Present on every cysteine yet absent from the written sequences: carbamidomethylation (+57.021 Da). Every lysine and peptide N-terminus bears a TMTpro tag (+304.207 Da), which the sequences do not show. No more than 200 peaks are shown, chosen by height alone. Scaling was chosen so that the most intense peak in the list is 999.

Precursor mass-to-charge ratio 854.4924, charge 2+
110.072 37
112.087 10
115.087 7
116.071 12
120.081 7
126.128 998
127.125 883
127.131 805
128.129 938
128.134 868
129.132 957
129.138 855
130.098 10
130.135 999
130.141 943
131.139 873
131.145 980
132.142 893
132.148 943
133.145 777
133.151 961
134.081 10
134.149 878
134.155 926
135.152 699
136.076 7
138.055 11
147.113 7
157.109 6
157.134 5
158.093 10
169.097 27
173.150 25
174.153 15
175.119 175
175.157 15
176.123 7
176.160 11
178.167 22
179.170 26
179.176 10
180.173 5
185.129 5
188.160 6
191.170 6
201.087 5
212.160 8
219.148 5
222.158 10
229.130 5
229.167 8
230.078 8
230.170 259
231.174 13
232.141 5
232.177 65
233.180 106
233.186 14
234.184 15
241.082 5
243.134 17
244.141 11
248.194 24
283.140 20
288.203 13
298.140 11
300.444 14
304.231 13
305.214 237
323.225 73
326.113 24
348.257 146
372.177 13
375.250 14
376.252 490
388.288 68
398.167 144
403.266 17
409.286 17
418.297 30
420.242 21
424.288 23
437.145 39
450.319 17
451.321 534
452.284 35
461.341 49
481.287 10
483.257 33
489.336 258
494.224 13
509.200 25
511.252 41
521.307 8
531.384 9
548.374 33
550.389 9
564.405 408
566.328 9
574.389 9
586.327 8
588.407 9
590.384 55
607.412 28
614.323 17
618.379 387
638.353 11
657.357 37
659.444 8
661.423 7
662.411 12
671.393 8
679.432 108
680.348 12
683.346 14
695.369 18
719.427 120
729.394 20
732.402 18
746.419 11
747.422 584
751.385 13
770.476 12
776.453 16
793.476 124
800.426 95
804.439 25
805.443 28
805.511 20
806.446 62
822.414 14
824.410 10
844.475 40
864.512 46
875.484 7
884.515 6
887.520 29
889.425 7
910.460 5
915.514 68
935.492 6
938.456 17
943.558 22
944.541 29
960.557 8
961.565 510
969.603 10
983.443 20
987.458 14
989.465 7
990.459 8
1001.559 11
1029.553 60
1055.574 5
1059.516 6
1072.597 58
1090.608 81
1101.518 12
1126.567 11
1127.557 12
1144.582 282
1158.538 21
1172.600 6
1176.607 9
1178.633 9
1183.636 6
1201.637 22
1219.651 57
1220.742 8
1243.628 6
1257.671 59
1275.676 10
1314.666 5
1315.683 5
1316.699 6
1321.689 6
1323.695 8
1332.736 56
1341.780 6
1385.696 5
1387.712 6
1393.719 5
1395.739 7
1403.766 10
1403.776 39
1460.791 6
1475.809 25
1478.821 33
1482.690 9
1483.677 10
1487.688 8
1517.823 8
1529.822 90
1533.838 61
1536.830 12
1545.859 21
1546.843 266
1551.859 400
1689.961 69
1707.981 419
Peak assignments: 451.321 -> y1 +K, 564.405 -> y2 +I, 679.432 -> y3 +D, 793.476 -> y4 +N, 864.512 -> y5 +A, 961.565 -> y6 +P, 481.287 -> y6++, 1090.608 -> y7 +E, 1219.651 -> y8 +E, 1332.736 -> y9 +L, 376.252 -> b1 +A, 489.336 -> b2 +L, 618.379 -> b3 +E, 747.422 -> b4 +E, 844.475 -> b5 +P, 915.514 -> b6 +A, 1029.553 -> b7 +N, 1144.582 -> b8 +D, 1257.671 -> b9 +I, 661.423 -> y3-H2O, 662.411 -> y3-NH3, 776.453 -> y4-NH3, 943.558 -> y6-H2O, 944.541 -> y6-NH3, 1072.597 -> y7-H2O, 1201.637 -> y8-H2O, 1126.567 -> b8-H2O, 1127.557 -> b8-NH3, 348.257 -> a1, 461.341 -> a2, 590.384 -> a3, 719.427 -> a4, 887.520 -> a6, 1001.559 -> a7, 1707.981 -> precursor, 169.097 -> int(PA), 230.078 -> int(ND), 243.134 -> int(LE), 283.140 -> int(PAN), 298.140 -> int(EPA), 372.177 -> int(LEE), 398.167 -> int(PAND), 511.252 -> int(PANDI), 305.214 -> cleaved tag, 126.128 -> reporter, 127.125 -> reporter, 127.131 -> reporter, 128.129 -> reporter, 128.134 -> reporter, 129.132 -> reporter, 129.138 -> reporter, 130.135 -> reporter, 130.141 -> reporter, 131.139 -> reporter, 131.145 -> reporter, 132.142 -> reporter, 132.148 -> reporter, 133.145 -> reporter, 133.151 -> reporter, 134.149 -> reporter, 134.155 -> reporter, 135.152 -> reporter
Candidates:
1. ALEEPANDIK 99%
Modified residues: only the fixed ones
Elemental formula: C63[13C]14H128N14[15N]4O24
Cleavages seen: 9 of 9
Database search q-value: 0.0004
Source protein: Endothelial cell-selective adhesion molecule (ESAM, Q96AP7)
Residues: 277-286
Organism: Homo sapiens
Residues whose order the peaks leave open: none

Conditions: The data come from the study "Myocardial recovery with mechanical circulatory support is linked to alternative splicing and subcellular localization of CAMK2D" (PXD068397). Organism: Homo sapiens. The protease here was trypsin. The instrument used was Q Exactive HF-X. The peak lists were processed by MaxQuant, which moves fragments of known charge to their 1+ m/z.